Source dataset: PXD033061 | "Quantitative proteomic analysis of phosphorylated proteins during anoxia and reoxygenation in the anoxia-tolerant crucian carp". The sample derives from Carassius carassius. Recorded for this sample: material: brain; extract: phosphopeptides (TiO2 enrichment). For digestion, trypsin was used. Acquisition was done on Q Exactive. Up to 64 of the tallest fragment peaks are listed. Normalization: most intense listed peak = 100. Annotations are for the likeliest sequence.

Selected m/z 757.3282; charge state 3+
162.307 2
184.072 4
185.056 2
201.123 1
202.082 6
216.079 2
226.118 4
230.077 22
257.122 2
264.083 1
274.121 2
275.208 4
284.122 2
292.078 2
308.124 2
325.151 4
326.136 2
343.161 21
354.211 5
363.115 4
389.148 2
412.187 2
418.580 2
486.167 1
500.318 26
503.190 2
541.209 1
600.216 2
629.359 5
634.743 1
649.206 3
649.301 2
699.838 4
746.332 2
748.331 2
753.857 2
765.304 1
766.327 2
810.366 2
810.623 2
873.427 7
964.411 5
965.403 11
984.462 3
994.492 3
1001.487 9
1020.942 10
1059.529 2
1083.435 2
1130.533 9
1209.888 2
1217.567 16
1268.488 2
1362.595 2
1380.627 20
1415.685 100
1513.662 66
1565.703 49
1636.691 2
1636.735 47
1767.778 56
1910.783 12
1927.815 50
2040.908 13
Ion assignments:
| m/z | ion |
|---|---|
| 275.21 | y(2) |
| 500.32 | y(4) |
| 629.36 | y(5) |
| 873.43 | y(7) |
| 1001.49 | y(8) |
| 1130.53 | y(9) |
| 1217.57 | y(10) |
| 1380.63 | y(11) |
| 1565.70 | y(13) |
| 1636.74 | y(14) |
| 1767.78 | y(15) |
| 1927.82 | y(16) |
| 964.41 | y(16)^2 |
| 2040.91 | y(17) |
| 1020.94 | y(17)^2 |
| 230.08 | b(2) |
| 343.16 | b(3) |
| 503.19 | b(4) |
| 984.46 | y(8)-NH3 |
| 746.33 | y(12)-NH3^2 |
| 810.37 | y(14)-NH3^2 |
| 1910.78 | y(16)-NH3 |
| 325.15 | b(3)-H2O |
| 326.14 | b(3)-NH3 |
| 486.17 | b(4)-NH3 |
| 202.08 | a(2) |
| 226.12 | int(PQ) |
| 257.12 | int(AGQ) |
| 264.08 | int(C[Carbamidomethyl]M-CO) |
| 274.12 | int(LC[Carbamidomethyl]) |
| 292.08 | int(C[Carbamidomethyl]M) |
| 354.21 | int(PQK) |
| 363.12 | int(C[Carbamidomethyl]MA) |
| 389.15 | int(DLC[Carbamidomethyl]) |
Hits:
1. NDLC[Carbamidomethyl]MAGQYSEQDEEPQKK | 0.99
Chemical formula: C92H144N26O37S2
Bonds covered: 13 of 18
Order not fixed by the main ion series: N1-D2, G7-Q8, D13-E14, P16-Q17